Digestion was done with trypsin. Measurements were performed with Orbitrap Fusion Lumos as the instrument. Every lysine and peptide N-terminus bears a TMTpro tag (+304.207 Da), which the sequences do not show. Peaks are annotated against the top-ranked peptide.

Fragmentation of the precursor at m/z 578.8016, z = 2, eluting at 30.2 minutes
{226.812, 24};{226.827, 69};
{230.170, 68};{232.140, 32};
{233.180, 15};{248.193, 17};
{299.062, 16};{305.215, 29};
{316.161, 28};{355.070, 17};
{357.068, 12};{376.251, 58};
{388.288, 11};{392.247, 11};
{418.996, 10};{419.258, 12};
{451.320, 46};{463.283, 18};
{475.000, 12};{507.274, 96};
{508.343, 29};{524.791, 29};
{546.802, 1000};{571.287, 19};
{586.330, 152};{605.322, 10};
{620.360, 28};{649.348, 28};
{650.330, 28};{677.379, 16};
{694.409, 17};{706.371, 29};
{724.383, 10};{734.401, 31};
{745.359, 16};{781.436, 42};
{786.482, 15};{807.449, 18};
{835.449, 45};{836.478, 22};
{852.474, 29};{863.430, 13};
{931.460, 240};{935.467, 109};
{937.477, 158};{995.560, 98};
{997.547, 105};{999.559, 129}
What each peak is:
305.215 whole tag
392.247 b1
507.274 b2
546.802 p-64^2+
586.330 y6-64
620.360 b3
650.330 y6
677.379 b4
734.401 b5
807.449 a6
835.449 b6
Sequences that fit:
#1 SDLGGTM(+15.99)R (very likely)
Calculated monoisotopic mass: 1155.5879 Da | Matched intensity: 47% | Bonds covered: 6 of 7 | Precursor neutral mass: 1155.589 Da